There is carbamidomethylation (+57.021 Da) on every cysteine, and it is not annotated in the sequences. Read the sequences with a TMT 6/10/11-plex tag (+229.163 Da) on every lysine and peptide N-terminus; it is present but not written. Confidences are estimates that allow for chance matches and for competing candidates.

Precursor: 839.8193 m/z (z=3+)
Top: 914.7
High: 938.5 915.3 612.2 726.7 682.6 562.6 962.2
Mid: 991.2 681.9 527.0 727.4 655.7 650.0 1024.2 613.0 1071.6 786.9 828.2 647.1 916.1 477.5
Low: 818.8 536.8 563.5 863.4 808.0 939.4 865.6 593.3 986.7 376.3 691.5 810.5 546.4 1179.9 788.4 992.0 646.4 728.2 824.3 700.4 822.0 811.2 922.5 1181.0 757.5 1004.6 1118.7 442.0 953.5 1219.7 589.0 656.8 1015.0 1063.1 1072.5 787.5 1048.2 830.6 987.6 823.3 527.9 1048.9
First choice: KGGEIEILTNTDNQGIK, high, 90%
Molecular formula: C101[13C]12H192N25[15N]3O35
Calculated mass: 2516.4419 Da
Error: -2.3 ppm
Backbone bonds with an ion: 8 of 16
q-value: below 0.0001
From protein: IQ motif containing GTPase activating protein 2 (Iqgap2, A0A8I6AM38)
Species: Rattus norvegicus
Residues whose order the peaks leave open: K1-L8, G15-I16
Explained peaks: y1+ = 376.3, y3+ = 546.4, b8++ = 650.0, b9++ = 700.4, b10++ = 757.5, b11++ = 808.0, b12++ = 865.6, b13++ = 922.5, b16++ = 1071.6

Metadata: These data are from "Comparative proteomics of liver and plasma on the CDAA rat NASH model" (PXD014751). Source organism: Rattus norvegicus. The sample: strain: Han Wistar (RjHan:WI); time: 12 weeks on diet; diet: CDAA and CSAA animals mixed in one TMT plex. Proteins were cut into peptides with trypsin. Instrument and fragmentation method: Orbitrap Fusion Lumos, CID. The fragment scans are low resolution (about ±0.5 m/z).